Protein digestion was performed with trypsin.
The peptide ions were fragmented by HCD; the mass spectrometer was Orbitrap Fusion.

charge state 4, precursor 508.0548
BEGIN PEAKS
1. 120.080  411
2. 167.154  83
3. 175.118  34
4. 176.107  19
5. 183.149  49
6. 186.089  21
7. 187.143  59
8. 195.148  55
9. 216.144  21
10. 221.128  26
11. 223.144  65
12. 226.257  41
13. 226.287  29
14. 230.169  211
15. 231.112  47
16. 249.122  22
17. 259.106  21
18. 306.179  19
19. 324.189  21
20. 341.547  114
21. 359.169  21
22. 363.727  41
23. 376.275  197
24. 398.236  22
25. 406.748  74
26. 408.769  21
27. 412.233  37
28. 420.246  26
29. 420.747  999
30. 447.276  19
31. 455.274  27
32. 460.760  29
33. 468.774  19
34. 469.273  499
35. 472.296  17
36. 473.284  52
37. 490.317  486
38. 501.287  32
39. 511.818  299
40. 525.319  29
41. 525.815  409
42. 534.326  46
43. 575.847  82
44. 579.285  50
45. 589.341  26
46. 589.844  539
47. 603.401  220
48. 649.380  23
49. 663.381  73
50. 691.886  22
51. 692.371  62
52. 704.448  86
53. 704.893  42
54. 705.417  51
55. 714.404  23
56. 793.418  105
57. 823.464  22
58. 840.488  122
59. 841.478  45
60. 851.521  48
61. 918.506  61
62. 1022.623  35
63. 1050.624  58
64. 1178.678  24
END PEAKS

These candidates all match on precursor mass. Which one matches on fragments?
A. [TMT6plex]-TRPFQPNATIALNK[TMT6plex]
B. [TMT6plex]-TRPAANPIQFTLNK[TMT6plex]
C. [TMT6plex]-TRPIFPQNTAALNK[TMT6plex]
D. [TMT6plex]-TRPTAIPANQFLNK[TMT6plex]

(B)

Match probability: 99%
Identified fragments: Imm-F at 120.080, int(FT-CO) at 221.128, tag ion at 230.169, int(FT-H2O) at 231.112, int(FT) at 249.122, b5²⁺ at 363.727, y1 at 376.275, b6-NH3²⁺ at 412.233, b6²⁺ at 420.747, b7-NH3²⁺ at 460.760, b7²⁺ at 469.273, y2 at 490.317, b8²⁺ at 525.815, b9²⁺ at 589.844, y3 at 603.401, b10²⁺ at 663.381, y4 at 704.448, b11-H2O²⁺ at 704.893, b6-NH3 at 823.464, b6 at 840.488, y13-NH3²⁺ at 841.478, y5 at 851.521, a8 at 1022.623, b8 at 1050.624, b9 at 1178.678